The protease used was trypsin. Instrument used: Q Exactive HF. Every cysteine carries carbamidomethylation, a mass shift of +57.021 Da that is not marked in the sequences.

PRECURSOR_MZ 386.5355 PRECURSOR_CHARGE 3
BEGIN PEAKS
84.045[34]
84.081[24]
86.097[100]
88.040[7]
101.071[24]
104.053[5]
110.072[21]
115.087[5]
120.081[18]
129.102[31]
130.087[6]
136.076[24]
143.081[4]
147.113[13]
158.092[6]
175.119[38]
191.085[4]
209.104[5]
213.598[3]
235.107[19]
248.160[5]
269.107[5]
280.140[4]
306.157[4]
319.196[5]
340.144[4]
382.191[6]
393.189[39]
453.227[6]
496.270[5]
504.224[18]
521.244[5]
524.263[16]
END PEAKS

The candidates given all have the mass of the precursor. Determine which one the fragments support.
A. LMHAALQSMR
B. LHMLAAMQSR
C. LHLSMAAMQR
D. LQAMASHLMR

A, i.e. LMHAALQSMR.

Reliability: confident, 99%
Peaks accounted for: Imm-Q-NH3 = 84.045, Imm-L/I = 86.097, Imm-Q = 101.071, Imm-M = 104.053, Imm-H = 110.072, internal-AA-CO = 115.087, internal-AA = 143.081, y1-NH3 = 158.092, y1 = 175.119, internal-HA = 209.104, internal-MH = 269.107, internal-HAA = 280.140, y2 = 306.157, internal-MHA = 340.144, b3 = 382.191, y3 = 393.189, b4 = 453.227, a5 = 496.270, y4-NH3 = 504.224, y4 = 521.244, b5 = 524.263